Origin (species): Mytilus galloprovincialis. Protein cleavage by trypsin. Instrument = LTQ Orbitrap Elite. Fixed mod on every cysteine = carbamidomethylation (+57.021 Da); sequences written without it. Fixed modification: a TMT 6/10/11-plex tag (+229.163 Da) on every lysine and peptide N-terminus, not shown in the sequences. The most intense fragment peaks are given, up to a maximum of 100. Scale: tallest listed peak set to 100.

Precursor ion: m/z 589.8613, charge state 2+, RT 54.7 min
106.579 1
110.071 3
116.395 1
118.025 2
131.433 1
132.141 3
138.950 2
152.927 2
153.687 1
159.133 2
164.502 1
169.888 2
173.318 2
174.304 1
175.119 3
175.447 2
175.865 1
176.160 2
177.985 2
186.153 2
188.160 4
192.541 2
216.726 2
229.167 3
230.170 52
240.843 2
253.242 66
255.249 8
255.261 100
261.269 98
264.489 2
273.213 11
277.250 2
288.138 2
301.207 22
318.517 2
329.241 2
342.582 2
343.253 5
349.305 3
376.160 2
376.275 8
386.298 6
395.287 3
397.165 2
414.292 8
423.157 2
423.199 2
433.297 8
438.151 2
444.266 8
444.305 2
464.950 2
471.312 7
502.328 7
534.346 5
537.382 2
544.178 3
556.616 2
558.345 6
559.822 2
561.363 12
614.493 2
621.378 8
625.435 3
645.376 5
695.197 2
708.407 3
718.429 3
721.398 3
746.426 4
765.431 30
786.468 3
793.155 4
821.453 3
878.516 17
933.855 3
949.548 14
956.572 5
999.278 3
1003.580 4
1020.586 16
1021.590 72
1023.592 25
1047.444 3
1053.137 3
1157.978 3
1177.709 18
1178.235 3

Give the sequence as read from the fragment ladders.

The precursor at m/z 589.8613, charge 2+, has a neutral mass of 1177.708 Da.

Take water plus a proton (19.018) as the start and read the y series from the C-terminus:
y1 376.275: +357.257 = K(+229.16)
y2 433.297: +57.022 = G
y3 534.346: +101.049 = T
y4 621.378: +87.032 = S
y5 708.407: +87.029 = S
y6 765.431: +57.024 = G
y7 878.516: +113.085 = L/I
Gap from the last y ion to MH+: 300.20 = A with the terminal +229.16

b ladder (N-terminus first), start = proton (1.007):
b1 301.207: +300.200 = A with the terminal +229.16
b2 414.292: +113.085 = L/I
b3 471.312: +57.020 = G
b4 558.345: +87.033 = S
b5 645.376: +87.031 = S
b6 746.426: +101.050 = T
From the last b ion to the whole peptide (MH+ - H2O): 414.28 = a gap, perhaps G + K(+229.16)

Matched to AIGSSTGK, 1177.707 Da calc. The steps do not tell L from I, so the letters chosen there are not shown by the ladders.

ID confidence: near certain
Marked peaks: y(1) = 376.275, y(2) = 433.297, y(3) = 534.346, y(4) = 621.378, y(5) = 708.407, y(6) = 765.431, y(7) = 878.516, b(1) = 301.207, b(2) = 414.292, b(3) = 471.312, b(4) = 558.345, b(5) = 645.376, b(6) = 746.426, a(1) = 273.213, a(2) = 386.298, a(6) = 718.429, tag ion = 230.170